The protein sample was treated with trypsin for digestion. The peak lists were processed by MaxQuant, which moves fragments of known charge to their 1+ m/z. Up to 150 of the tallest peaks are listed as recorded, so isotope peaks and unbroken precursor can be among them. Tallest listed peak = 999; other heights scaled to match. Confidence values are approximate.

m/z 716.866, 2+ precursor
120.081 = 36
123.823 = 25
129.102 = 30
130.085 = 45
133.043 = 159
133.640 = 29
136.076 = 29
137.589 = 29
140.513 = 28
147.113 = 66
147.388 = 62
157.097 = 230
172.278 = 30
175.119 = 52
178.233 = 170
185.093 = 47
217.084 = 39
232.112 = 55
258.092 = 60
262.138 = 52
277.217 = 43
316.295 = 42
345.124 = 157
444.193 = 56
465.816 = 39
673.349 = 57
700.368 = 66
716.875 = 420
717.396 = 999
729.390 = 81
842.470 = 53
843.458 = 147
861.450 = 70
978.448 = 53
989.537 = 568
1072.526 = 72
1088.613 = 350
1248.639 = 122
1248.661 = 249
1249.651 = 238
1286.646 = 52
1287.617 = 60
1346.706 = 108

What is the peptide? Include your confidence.
SPC[Carbamidomethyl]VFIRPDVDK (near certain)

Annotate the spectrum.
147.113: y1 | 262.138: y2 | 729.390: y6 | 842.470: y7 | 989.537: y8 | 1088.613: y9 | 1248.639: y10 | 673.349: y11^2 | 185.093: b2 | 345.124: b3 | 444.193: b4 | 1072.526: b9 | 129.102: y1-18 | 130.085: y1-17 | 157.097: a2 | 258.092: internal PC[Carbamidomethyl] | 120.081: F immonium | 133.043: C(cam) immonium

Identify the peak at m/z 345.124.
The m/z 345.124 peak is b3, meaning the first 3 residues (SPC), charge 1+.

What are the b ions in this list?
b2, b3, b4 and b9.

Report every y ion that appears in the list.
y1, y2, y6, y7, y8, y9, y10 and y11.